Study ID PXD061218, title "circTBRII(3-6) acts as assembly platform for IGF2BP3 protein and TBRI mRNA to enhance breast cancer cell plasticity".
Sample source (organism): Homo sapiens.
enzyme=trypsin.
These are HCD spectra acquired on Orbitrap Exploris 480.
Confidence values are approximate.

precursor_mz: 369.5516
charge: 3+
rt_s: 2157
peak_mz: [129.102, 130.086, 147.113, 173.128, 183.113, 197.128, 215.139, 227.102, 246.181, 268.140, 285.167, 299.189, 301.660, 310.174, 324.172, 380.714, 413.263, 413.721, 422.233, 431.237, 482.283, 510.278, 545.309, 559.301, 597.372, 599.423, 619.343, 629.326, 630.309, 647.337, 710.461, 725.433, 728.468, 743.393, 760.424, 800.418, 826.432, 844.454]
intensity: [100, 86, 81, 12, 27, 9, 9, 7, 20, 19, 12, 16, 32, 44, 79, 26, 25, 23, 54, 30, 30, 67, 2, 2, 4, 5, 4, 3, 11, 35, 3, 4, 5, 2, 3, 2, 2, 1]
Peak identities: y1 147.11; y2 246.18; y5 597.37; y5++ 299.19; y7 725.43; b2 285.17; b5 510.28; b6 647.34; b6++ 324.17; b7 760.42; b7++ 380.71; b8++ 431.24; y1-H2O 129.10; y1-NH3 130.09; b2-NH3 268.14; b6-H2O 629.33; b6-NH3 630.31; b7-NH3 743.39; b8-H2O++ 422.23; a5 482.28; a6 619.34; int. LT-H2O 197.13; int. LT 215.14
Match: QRPGAHLTVK
ID confidence: confident
Calculated mass: 1105.6356 Da
Error: -2.4 ppm
Share of listed intensity explained: 78%
Cleavage: one end was not made by the enzyme